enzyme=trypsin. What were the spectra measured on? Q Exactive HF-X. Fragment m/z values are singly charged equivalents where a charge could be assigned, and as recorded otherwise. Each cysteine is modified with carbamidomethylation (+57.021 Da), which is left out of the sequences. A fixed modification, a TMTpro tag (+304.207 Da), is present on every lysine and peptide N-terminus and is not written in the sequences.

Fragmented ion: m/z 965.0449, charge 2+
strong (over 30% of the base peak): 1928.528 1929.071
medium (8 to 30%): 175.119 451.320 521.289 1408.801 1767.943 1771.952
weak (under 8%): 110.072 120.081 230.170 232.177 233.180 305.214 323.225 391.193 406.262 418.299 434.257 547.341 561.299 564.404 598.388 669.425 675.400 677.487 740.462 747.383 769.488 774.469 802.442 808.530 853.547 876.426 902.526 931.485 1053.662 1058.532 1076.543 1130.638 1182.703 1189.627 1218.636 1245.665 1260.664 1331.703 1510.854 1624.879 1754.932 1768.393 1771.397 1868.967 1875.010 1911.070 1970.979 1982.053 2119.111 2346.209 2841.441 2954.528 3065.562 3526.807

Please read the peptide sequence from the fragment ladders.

Precursor m/z = 965.0449, charge = 2+, neutral mass = 1928.075 Da.

From the C-terminus, the y series, with water plus one proton (19.018) as its origin:
y1 451.320: +432.302 = K(+304.21)
y2 598.388: +147.068 = F
y3 669.425: +71.037 = A
y4 740.462: +71.037 = A
y5 853.547: +113.085 = L/I
y7 1053.662: +200.115 = a gap that may be L/I + S, or T + V (this step gives no order)
y8 1182.703: +129.041 = E
y10 1408.801: +226.098 = a gap that may be E + P (this step gives no order)
End of the y ladder to MH+: 520.28 = a gap that may be D + T, or E + S, after taking off the terminal +304.21 (this step gives no order)

b series from the N-terminal end, starting value H+ (1.007):
b1 406.262: +405.255 = T with the terminal +304.21
b2 521.289: +115.027 = D
b4 747.383: +226.094 = a gap that may be E + P (this step gives no order)
b5 876.426: +129.043 = E
b7 1076.543: +200.117 = a gap that may be L/I + S, or T + V (this step gives no order)
b8 1189.627: +113.084 = L/I
b9 1260.664: +71.037 = A
b10 1331.703: +71.039 = A
From the last b ion to the whole peptide (MH+ - H2O): 579.37 = a gap that may be F + K(+304.21) (this step gives no order)

Result: TD<226.094>E<200.117>LAAFK, incomplete where a mass is shown. Each L may be isoleucine.

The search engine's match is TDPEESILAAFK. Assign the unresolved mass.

Gap 226.094 -> PE (226.095)
Gap 200.117 -> SI (200.116)
Calculated mass 1928.075 Da; observed 1928.075 Da.

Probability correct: 99%
Fragment assignments: imm. F = 120.081, tag ion = 305.214, b1 = 406.262, y1 = 451.320, b2 = 521.289, y2 = 598.388, y3 = 669.425, y4 = 740.462, b4 = 747.383, y5 = 853.547, b5 = 876.426, y7 = 1053.662, b7-H2O = 1058.532, b7 = 1076.543, y8 = 1182.703, b8 = 1189.627, b9 = 1260.664, b10 = 1331.703, y10 = 1408.801, parent = 1929.071